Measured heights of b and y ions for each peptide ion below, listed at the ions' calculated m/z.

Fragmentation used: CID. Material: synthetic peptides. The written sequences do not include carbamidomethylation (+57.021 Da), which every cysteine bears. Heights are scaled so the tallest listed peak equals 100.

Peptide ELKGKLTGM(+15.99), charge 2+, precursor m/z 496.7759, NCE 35
432.255, 100 [y8 2+]
375.713, 57 [y7 2+]
622.323, 57 [y6]
750.418, 14 [y7]

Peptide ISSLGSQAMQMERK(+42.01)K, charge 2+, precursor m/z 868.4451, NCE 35
768.387, 100 [y13 2+]
1063.539, 81 [y8]
811.903, 71 [y14 2+]
992.502, 67 [y7]
733.403, 57 [y5]
1335.651, 56 [y11]
724.871, 52 [y12 2+]
668.329, 46 [y11 2+]
473.319, 38 [y3]
602.362, 29 [y4]
1191.597, 29 [y9]
1278.629, 25 [y10]
861.461, 24 [y6]
639.818, 23 [y10 2+]
1419.672, 18 [b13]
744.389, 15 [b8]
795.392, 13 [b14 2+]
1263.571, 12 [b12]
1003.488, 10 [b10]
596.302, 9 [y9 2+]
1589.777, 9 [b14]
317.218, 8 [y2]
1134.528, 6 [b11]
673.352, 5 [b7]
532.273, 4 [y8 2+]
875.429, 4 [b9]
1448.735, 4 [y12]
401.239, 3 [b4]
458.261, 3 [b5]
545.293, 3 [b6]
710.340, 3 [b13 2+]
1535.767, 3 [y13]
288.155, 2 [b3]
496.754, 2 [y7 2+]

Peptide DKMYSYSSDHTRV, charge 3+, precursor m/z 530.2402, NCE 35
673.296, 100 [y11 2+]
607.775, 60 [y10 2+]
512.294, 16 [y4]
375.235, 13 [y3]
357.680, 8 [y6 2+]
482.728, 7 [y8 2+]
801.385, 7 [y7]
244.129, 6 [b2]
256.651, 5 [y4 2+]
401.196, 5 [y7 2+]
481.700, 5 [b8 2+]
714.353, 5 [y6]
736.317, 5 [b12 2+]
627.321, 3 [y5]
274.187, 2 [y2]
438.184, 2 [b7 2+]
625.265, 2 [b5]
737.343, 2 [y12 2+]
964.448, 2 [y8]
1051.480, 2 [y9]
788.328, 1 [b6]
1077.419, 1 [b9]

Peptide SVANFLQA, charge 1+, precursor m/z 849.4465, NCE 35
760.399, 100 [b7]
632.340, 72 [b6]
519.256, 49 [b5]
663.346, 35 [y6]
592.309, 20 [y5]
478.266, 10 [y4]
331.198, 6 [y3]
372.188, 3 [b4]

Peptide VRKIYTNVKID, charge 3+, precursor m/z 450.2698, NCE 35
551.840, 100 [b9 2+]
474.292, 46 [y4]
608.382, 41 [b10 2+]
438.259, 36 [b7 2+]
588.335, 30 [y5]
487.793, 26 [b8 2+]
375.224, 23 [y3]
689.383, 22 [y6]
384.272, 21 [b3]
247.129, 20 [y2]
497.356, 15 [b4]
660.419, 14 [b5]
330.713, 12 [b5 2+]
974.578, 11 [b8]
249.182, 10 [b4 2+]
381.237, 9 [b6 2+]
134.045, 7 [y1]
345.195, 6 [y6 2+]
426.727, 6 [y7 2+]
256.177, 5 [b2]
547.316, 5 [y9 2+]
237.650, 4 [y4 2+]
761.467, 4 [b6]
294.671, 2 [y5 2+]
852.446, 2 [y7]
875.510, 2 [b7]

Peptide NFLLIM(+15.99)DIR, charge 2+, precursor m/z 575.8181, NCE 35
663.349, 100 [y5]
776.433, 97 [y6]
375.203, 87 [b3]
889.518, 87 [y7]
488.287, 50 [b4]
550.265, 37 [y4]
262.119, 33 [b2]
288.203, 19 [y2]
863.433, 16 [b7]
601.371, 13 [b5]
403.230, 11 [y3]
976.517, 11 [b8]
445.262, 10 [y7 2+]
518.797, 8 [y8 2+]
748.406, 7 [b6]
175.119, 6 [y1]

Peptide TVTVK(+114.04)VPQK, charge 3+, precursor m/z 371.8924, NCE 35
457.277, 100 [y7 2+]
201.123, 22 [b2]
471.293, 8 [y4]
357.219, 7 [y5 2+]
713.430, 7 [y5]
322.192, 4 [b5 2+]
186.616, 3 [y3 2+]
406.753, 3 [y6 2+]
147.113, 2 [y1]
275.171, 2 [y2]
401.239, 2 [b4]
302.171, 1 [b3]
372.224, 1 [y3]
506.811, 1 [y8 2+]
643.377, 1 [b5]

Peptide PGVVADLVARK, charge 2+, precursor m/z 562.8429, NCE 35
586.404, 100 [y5]
772.468, 99 [y7]
539.282, 84 [b6]
871.536, 60 [y8]
701.430, 57 [y6]
254.150, 56 [b3]
489.790, 46 [b10 2+]
473.319, 28 [y4]
353.218, 27 [b4]
485.806, 27 [y9 2+]
436.272, 23 [y8 2+]
424.255, 22 [b5]
374.251, 20 [y3]
514.317, 19 [y10 2+]
978.573, 15 [b10]
751.435, 10 [b8]
1027.626, 8 [y10]
303.214, 7 [y2]
652.366, 7 [b7]
822.472, 5 [b9]
970.604, 5 [y9]
386.737, 3 [y7 2+]
351.219, 2 [y6 2+]

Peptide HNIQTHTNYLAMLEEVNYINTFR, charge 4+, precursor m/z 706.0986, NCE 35
724.677, 100 [b18 3+]
898.425, 69 [b15 2+]
833.904, 43 [b14 2+]
632.309, 37 [b16 3+]
650.362, 33 [y5]
769.383, 29 [b13 2+]
927.468, 26 [y7]
537.278, 25 [y4]
712.841, 24 [b12 2+]
1004.981, 22 [b17 2+]
762.372, 18 [b19 3+]
947.959, 17 [b16 2+]
813.425, 15 [y6]
599.286, 14 [b15 3+]
1086.513, 14 [b18 2+]
556.272, 13 [b14 3+]
647.320, 12 [b11 2+]
513.772, 9 [y8 2+]
423.235, 6 [y3]
611.802, 6 [b10 2+]
322.187, 5 [y2]
883.092, 5 [b22 3+]
670.323, 4 [b17 3+]
800.395, 3 [y13 2+]
407.216, 2 [y6 2+]
464.238, 2 [y7 2+]
473.728, 2 [b8 2+]
594.299, 2 [b5]
642.815, 2 [y10 2+]
895.443, 2 [y22 3+]
938.469, 2 [y15 2+]
1026.537, 2 [y8]
555.260, 1 [b9 2+]
832.406, 1 [b7]
946.449, 1 [b8]
1155.579, 1 [y9]

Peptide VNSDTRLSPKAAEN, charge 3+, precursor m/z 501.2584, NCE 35
644.828, 100 [y12 2+]
701.850, 40 [y13 2+]
543.799, 30 [y10 2+]
629.325, 17 [y6]
685.357, 13 [b13 2+]
437.225, 11 [b8 2+]
214.119, 10 [b2]
493.275, 9 [y9 2+]
601.312, 9 [y11 2+]
416.178, 5 [b4]
485.751, 4 [b9 2+]
315.166, 3 [y6 2+]
393.709, 2 [b7 2+]
415.224, 2 [y8 2+]
620.836, 2 [b12 2+]
716.357, 2 [y7]
873.442, 2 [b8]
301.151, 1 [b3]
786.410, 1 [b7]